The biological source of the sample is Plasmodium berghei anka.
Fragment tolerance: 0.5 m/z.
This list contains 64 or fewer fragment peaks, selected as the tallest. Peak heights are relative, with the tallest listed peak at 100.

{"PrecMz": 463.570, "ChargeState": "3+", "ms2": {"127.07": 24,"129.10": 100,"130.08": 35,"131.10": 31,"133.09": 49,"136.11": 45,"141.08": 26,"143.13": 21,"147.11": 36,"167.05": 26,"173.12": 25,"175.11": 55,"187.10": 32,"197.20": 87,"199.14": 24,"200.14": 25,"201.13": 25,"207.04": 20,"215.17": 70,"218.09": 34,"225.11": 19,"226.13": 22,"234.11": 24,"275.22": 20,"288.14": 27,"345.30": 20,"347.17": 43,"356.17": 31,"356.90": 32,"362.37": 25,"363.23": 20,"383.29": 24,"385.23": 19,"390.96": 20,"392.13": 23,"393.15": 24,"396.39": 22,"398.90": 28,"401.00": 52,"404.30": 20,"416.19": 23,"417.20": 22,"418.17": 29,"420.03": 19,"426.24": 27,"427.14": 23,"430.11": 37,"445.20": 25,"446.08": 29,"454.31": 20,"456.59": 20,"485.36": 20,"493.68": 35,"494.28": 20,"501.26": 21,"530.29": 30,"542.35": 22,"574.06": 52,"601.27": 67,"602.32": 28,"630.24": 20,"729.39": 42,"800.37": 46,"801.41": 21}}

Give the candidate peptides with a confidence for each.
* EIC(cam)GEAQANKIR (confident)

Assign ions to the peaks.
175.11 is y1; 215.17 is a2; 225.11 is b2-H2O; 288.14 is y2; 401.00 is y7(2+); 416.19 is y3; 430.11 is b8(2+); 493.68 is y9(2+); 530.29 is y4; 542.35 is b10-H2O(2+); 574.06 is y10(2+); 601.27 is y5; 602.32 is y5+i; 630.24 is y11(2+); 729.39 is y6; 800.37 is y7; 801.41 is y7+i

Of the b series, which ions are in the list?
b8.

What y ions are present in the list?
y1, y2, y3, y4, y5, y6, y7, y9, y10 and y11.